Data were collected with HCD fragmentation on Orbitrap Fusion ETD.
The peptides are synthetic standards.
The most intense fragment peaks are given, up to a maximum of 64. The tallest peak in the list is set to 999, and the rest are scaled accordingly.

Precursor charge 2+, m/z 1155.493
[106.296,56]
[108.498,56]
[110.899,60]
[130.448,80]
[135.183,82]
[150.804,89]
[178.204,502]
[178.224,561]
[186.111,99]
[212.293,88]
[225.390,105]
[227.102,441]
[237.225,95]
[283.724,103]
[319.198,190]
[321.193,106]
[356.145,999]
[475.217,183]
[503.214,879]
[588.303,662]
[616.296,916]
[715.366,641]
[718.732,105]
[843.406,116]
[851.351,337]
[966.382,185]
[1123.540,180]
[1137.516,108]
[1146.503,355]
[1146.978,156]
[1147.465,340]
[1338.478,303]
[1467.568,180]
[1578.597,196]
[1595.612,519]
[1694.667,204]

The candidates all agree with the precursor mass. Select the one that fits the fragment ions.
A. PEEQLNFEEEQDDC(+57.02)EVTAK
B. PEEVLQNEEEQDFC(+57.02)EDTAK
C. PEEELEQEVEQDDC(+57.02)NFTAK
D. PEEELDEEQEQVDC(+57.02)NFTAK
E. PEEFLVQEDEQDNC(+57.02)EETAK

E = PEEFLVQEDEQDNC(+57.02)EETAK.

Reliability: almost certain
Fragment assignments: 227.102 -> b2 | 319.198 -> y3 | 356.145 -> b3 | 475.217 -> a4 | 503.214 -> b4 | 588.303 -> a5 | 616.296 -> b5 | 715.366 -> b6 | 851.351 -> y7 | 966.382 -> y8 | 1146.978 -> parent-NH3 2+ | 1147.465 -> parent-NH3 2+ M+1 | 1578.597 -> y13-NH3 | 1595.612 -> y13 | 1694.667 -> y14